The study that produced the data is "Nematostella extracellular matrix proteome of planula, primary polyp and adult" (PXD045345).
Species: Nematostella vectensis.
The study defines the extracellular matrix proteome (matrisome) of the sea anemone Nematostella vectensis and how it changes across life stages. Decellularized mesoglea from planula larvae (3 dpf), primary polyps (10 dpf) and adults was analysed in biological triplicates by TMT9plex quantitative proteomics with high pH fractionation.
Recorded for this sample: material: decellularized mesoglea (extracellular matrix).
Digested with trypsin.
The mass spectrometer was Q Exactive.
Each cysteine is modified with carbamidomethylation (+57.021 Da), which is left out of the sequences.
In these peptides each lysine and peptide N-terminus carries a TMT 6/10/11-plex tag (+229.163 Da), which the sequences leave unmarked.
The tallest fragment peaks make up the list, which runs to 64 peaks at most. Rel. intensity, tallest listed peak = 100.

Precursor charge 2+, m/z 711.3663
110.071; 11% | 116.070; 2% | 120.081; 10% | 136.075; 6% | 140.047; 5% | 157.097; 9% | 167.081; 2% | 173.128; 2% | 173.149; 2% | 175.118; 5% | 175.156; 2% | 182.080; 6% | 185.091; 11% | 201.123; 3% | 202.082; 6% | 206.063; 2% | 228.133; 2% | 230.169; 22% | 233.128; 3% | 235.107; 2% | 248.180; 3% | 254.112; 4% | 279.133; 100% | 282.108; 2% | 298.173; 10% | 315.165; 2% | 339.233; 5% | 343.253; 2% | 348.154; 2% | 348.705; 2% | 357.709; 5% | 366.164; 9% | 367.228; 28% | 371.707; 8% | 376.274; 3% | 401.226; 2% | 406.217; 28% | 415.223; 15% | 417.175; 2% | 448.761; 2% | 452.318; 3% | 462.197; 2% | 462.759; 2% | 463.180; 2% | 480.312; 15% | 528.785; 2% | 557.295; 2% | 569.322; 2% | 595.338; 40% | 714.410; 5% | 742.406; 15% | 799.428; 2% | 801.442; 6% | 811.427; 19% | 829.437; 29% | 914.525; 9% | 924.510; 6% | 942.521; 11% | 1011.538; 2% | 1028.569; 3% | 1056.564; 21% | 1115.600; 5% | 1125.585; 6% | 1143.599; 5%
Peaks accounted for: 182.080 y1 | 279.133 y2 | 366.164 y3 | 367.228 b1 | 480.312 b2 | 595.338 b3 | 742.406 b4 | 829.437 b5 | 415.223 b5++ | 942.521 b6 | 1056.564 b7 | 528.785 b7++ | 1143.599 b8 | 348.154 y3-H2O | 462.197 y4-H2O | 463.180 y4-NH3 | 811.427 b5-H2O | 406.217 b5-H2O++ | 924.510 b6-H2O | 462.759 b6-H2O++ | 1125.585 b8-H2O | 339.233 a1 | 452.318 a2 | 714.410 a4 | 801.442 a5 | 914.525 a6 | 1028.569 a7 | 1115.600 a8 | 157.097 SP-CO internal | 167.081 SP-H2O internal | 173.128 SL-CO internal | 185.091 SP internal | 201.123 SL internal | 202.082 NS internal | 228.133 LN internal | 235.107 FS internal | 315.165 SLN internal | 110.071 imm(H) | 120.081 imm(F) | 136.075 imm(Y) | 230.169 tag ion
Peptide call: HIDFSLNSPY, 0.99
Mods: only the fixed ones; Chemical formula: C63[13C]4H97N14[15N]O19; Calculated mass: 1420.7190 Da; Error: -0.6 ppm; Backbone bonds with an ion: 9 of 9; Measured neutral mass: 1420.718 Da; Cleavage: one end was not made by the enzyme; Residues the ladder does not order: none